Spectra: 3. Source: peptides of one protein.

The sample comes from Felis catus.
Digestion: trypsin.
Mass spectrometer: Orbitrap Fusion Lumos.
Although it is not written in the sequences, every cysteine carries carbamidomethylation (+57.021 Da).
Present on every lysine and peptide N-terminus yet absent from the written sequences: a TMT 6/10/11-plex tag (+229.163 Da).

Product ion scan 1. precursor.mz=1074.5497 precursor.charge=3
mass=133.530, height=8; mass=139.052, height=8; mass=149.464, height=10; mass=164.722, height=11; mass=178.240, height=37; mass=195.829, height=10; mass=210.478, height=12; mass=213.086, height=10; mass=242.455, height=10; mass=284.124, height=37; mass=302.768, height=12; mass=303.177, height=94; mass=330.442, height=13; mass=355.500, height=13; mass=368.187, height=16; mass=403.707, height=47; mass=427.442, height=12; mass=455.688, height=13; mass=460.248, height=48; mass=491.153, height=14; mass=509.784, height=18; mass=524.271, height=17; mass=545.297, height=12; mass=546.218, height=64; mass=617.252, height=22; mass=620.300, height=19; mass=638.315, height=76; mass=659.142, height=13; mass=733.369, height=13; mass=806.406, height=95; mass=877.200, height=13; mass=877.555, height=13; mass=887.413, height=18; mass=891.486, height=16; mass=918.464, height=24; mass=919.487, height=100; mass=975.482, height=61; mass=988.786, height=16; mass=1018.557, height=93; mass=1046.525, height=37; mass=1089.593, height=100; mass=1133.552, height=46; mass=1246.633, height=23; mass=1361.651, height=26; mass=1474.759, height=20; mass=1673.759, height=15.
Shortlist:
1) YMNPAIVAPDAFDIIDLSAGGQLTTDQR 99%
Ions assigned: {"919.487": "b6", "1089.593": "b8", "806.406": "b5", "303.177": "y2", "1018.557": "b7", "638.315": "b3", "546.218": "internal-PDAFD", "975.482": "y9", "1133.552": "y11", "284.124": "internal-APD", "1046.525": "y10", "1361.651": "y13", "918.464": "y8", "1246.633": "y12", "1474.759": "y14", "620.300": "y5", "524.271": "b2", "213.086": "internal-PD"}

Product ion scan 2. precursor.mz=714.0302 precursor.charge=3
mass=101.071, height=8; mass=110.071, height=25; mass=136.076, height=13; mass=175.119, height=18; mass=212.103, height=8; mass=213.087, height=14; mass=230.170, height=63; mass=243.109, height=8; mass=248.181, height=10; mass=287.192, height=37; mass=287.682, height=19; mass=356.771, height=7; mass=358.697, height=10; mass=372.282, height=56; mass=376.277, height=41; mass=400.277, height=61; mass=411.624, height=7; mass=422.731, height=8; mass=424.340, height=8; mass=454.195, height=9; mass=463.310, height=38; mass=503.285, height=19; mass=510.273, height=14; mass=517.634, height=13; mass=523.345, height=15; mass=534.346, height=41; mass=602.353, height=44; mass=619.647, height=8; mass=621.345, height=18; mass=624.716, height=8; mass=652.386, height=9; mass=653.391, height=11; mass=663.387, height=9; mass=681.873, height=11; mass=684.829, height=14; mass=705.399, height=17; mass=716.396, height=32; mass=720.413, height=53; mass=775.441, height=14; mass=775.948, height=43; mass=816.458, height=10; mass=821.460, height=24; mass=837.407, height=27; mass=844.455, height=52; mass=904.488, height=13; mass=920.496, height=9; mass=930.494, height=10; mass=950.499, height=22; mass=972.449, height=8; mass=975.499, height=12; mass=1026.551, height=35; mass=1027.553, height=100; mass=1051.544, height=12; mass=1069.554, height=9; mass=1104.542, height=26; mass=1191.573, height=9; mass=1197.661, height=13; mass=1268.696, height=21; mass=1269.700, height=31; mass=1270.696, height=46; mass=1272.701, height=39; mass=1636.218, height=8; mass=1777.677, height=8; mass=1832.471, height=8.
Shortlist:
1) SWVNQMESQTGEASK 99%
Ions assigned: {"230.170": "tag ion", "720.413": "y5", "844.455": "b5", "602.353": "b3", "376.277": "y1", "534.346": "y3", "463.310": "y2", "716.396": "b4", "1104.542": "b7", "821.460": "y6", "503.285": "b2", "975.499": "b6", "816.458": "a5", "663.387": "y4", "1191.573": "b8", "101.071": "immonium Q"}

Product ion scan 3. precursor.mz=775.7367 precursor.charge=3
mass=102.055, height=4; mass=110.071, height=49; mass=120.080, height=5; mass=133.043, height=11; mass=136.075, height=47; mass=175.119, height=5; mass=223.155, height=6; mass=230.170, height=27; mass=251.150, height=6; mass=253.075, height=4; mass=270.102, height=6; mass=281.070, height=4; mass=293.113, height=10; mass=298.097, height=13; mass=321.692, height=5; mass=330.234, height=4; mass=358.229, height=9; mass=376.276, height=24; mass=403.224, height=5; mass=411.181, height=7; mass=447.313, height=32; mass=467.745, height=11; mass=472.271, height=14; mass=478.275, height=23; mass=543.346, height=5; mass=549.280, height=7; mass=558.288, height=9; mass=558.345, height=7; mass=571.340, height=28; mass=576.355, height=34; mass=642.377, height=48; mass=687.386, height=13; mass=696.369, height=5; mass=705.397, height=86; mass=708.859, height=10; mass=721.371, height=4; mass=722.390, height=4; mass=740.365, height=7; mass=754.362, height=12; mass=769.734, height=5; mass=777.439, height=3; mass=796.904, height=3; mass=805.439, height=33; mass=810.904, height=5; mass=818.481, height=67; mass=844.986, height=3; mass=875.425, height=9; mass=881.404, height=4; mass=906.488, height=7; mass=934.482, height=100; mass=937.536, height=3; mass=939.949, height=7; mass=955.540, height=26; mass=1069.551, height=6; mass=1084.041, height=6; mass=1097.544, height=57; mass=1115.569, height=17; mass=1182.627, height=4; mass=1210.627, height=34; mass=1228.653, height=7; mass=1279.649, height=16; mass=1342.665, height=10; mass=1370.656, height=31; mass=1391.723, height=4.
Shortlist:
1) QNVAYEYLCHLEEAK 99%
Ions assigned: {"934.482": "b6", "705.397": "y4", "818.481": "y5", "1097.544": "b7", "110.071": "immonium H", "642.377": "b4", "136.075": "immonium Y", "1210.627": "b8", "576.355": "y3", "805.439": "b5", "447.313": "y2", "1370.656": "b9", "571.340": "b3", "230.170": "tag ion", "955.540": "y6", "376.276": "y1", "478.275": "y6++", "1115.569": "y7", "472.271": "b2", "298.097": "internal-CH", "687.386": "y4-H2O", "754.362": "b10++", "133.043": "immonium C(cam)", "1342.665": "a9", "293.113": "internal-YE", "358.229": "b1", "875.425": "b12++", "558.288": "y7++", "939.949": "b13++", "906.488": "a6", "411.181": "internal-LCH", "558.345": "y3-H2O", "549.280": "y7-H2O++", "1228.653": "y8", "251.150": "internal-HL", "1069.551": "a7", "223.155": "internal-HL-CO", "270.102": "internal-CH-CO", "810.904": "b11++", "543.346": "a3", "696.369": "y9++", "769.734": "precursor-H2O+++", "330.234": "a1", "1391.723": "y9", "102.055": "immonium E", "1182.627": "a8", "937.536": "y6-H2O"}

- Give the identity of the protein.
  IQ motif containing GTPase activating protein 1 (IQGAP1, A0ABI7Y4J9).